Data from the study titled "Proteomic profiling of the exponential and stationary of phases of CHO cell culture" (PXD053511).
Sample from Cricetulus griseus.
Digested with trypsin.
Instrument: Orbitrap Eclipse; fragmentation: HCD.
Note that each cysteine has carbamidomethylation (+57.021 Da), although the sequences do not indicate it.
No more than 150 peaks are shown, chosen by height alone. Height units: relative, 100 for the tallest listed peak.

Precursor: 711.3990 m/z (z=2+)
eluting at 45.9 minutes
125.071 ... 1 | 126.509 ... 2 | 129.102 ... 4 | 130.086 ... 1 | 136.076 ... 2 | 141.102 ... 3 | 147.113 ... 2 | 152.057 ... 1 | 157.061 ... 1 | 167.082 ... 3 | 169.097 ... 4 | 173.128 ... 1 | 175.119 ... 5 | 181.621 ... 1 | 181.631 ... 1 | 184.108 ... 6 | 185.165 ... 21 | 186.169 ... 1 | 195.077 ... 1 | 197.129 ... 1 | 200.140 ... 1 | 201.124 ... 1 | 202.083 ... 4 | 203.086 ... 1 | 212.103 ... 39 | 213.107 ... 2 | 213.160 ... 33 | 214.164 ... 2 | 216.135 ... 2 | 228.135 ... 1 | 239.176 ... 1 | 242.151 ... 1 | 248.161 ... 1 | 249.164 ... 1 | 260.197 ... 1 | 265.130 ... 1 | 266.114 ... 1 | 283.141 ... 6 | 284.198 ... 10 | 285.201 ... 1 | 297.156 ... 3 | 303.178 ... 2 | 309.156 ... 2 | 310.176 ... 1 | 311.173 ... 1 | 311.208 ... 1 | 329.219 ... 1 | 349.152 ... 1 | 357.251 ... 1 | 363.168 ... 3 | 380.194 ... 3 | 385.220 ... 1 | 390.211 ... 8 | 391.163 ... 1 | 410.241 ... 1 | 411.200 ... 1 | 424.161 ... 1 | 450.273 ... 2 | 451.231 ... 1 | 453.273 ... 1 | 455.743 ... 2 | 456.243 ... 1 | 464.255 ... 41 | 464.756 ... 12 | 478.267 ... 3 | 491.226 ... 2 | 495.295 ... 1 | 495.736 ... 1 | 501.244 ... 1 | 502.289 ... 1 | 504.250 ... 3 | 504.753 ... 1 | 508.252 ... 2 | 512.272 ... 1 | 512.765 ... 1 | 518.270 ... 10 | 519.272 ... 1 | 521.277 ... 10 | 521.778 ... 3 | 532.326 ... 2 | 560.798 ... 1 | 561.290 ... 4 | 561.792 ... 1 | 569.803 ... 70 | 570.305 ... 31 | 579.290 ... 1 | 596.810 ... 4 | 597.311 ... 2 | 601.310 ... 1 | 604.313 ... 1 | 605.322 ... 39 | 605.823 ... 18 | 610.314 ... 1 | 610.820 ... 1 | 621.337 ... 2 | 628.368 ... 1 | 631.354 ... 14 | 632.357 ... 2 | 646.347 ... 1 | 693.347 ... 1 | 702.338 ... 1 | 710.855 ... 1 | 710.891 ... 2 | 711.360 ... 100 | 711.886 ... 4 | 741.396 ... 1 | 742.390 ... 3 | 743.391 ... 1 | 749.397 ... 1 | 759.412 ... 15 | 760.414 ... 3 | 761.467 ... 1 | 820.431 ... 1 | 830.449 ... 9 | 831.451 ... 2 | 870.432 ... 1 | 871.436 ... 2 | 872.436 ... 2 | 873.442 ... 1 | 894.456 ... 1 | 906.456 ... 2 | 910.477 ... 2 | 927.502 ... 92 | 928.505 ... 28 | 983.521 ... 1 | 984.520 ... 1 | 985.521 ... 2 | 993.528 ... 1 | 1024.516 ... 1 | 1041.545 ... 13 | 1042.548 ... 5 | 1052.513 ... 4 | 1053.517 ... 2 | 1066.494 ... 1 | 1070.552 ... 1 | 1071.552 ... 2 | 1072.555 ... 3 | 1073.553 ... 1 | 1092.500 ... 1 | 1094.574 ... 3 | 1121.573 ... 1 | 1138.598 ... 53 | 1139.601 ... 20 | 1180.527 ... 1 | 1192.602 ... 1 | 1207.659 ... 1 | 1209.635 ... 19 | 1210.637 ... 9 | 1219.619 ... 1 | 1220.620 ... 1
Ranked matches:
1) VIAPNPAQLQSQR (confidence 99%)
Mods: none; Molecular formula: C61H104N20O19; Calculated mass: 1420.7787 Da; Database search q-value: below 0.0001; Measured neutral mass: 1420.783 Da; Residues whose order the peaks leave open: V1-I2
Fragment ions: 141.102 is internal AP-CO, 169.097 is internal AP, 175.119 is y1, 184.108 is internal PN-CO, 185.165 is a2, 186.169 is a2 isotope, 212.103 is internal PN, 213.107 is internal PN isotope, 213.160 is b2, 214.164 is b2 isotope, 242.151 is internal QL, 283.141 is internal APN, 284.198 is b3, 285.201 is b3 isotope, 297.156 is internal PAQ, 303.178 is y2, 309.156 is internal PNP, 380.194 is internal APNP, 390.211 is y3, 410.241 is internal PAQL, 411.200 is internal NPAQ, 455.743 is y8-NH3 2+, 456.243 is y8-NH3 2+ isotope, 464.255 is y8 2+, 464.756 is y8 2+ isotope, 478.267 is b5-NH3, 495.295 is b5, 501.244 is y4-NH3, 508.252 is internal PNPAQ, 512.272 is y9-H2O 2+, 512.765 is y9-NH3 2+, 518.270 is y4, 519.272 is y4 isotope, 521.277 is y9 2+, 521.778 is y9 2+ isotope, 560.798 is y10-H2O 2+, 561.290 is y10-NH3 2+, 561.792 is y10-NH3 2+ isotope, 569.803 is y10 2+, 570.305 is y10 2+ isotope, 596.810 is y11-NH3 2+, 597.311 is y11-NH3 2+ isotope, 605.322 is y11 2+, 605.823 is y11 2+ isotope, 621.337 is internal PNPAQL, 631.354 is y5, 632.357 is y5 isotope, 741.396 is y6-H2O, 742.390 is y6-NH3, 743.391 is y6-NH3 isotope, 759.412 is y6, 760.414 is y6 isotope, 830.449 is y7, 831.451 is y7 isotope, 910.477 is y8-NH3, 927.502 is y8, 928.505 is y8 isotope, 1024.516 is y9-NH3, 1041.545 is y9, 1042.548 is y9 isotope, 1121.573 is y10-NH3, 1138.598 is y10, 1139.601 is y10 isotope, 1192.602 is y11-NH3, 1209.635 is y11, 1210.637 is y11 isotope
Probable co-eluting peptide: SKITVTSEVPFSK (2+), giving 147.113 is y1, 216.135 is b2, 329.219 is b3, 894.456 is y8, 993.528 is y9, 1094.574 is y10, 1207.659 is y11